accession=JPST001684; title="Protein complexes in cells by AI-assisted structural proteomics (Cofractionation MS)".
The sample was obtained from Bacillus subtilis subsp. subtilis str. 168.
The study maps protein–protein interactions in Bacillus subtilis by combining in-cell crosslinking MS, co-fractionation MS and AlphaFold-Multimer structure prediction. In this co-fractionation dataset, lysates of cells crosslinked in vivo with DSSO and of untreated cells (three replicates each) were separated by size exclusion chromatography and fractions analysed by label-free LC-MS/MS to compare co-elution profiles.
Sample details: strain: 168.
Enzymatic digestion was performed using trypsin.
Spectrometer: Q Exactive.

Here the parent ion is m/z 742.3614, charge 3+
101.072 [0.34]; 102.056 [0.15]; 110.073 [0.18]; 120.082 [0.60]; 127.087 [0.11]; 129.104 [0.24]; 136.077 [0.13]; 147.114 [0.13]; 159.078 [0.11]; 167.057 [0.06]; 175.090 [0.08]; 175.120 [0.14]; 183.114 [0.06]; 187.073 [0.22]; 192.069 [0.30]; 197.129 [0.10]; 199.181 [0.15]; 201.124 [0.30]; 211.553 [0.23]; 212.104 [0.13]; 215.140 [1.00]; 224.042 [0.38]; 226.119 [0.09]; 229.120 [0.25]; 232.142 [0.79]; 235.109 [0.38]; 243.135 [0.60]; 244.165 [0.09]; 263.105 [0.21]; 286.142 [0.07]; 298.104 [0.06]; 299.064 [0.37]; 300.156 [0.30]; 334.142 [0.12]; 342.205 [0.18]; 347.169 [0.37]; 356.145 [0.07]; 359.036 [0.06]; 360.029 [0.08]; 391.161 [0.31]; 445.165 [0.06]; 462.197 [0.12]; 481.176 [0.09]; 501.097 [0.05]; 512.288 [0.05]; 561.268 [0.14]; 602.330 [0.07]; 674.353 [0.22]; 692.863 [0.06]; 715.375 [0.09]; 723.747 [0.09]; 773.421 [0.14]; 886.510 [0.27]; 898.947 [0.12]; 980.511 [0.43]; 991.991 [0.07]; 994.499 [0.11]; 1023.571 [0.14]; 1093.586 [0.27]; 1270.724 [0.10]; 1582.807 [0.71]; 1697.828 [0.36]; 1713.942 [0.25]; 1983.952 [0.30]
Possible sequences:
1. LEGEVDGPEEFHLVIVDN(+0.98)GR | 99%
PTMs: deamidation on N18
Formula: C97H149N25O35
Theoretical neutral mass: 2224.0648 Da
Error: -1.1 ppm
Bond coverage: 14 of 19
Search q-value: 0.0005
Source protein: Lactate utilization protein B (lutB, O07021)
Species: Bacillus subtilis
Identified fragments: y1 175.120; y2 232.142; y3 347.169; y4 462.197; y5 561.268; y6 674.353; y7 773.421; y8 886.510; y9 1023.571; y9^2+ 512.288; y14 1582.807; y15 1697.828; y16^2+ 898.947; y18^2+ 991.991; b2 243.135; b3 300.156; y4-17 445.165; a2 215.140; internal EG-28 159.078; internal EG 187.073; internal EV-28 201.124; internal EV 229.120; internal GEV 286.142; Imm-E 102.056; Imm-H 110.073; Imm-F 120.082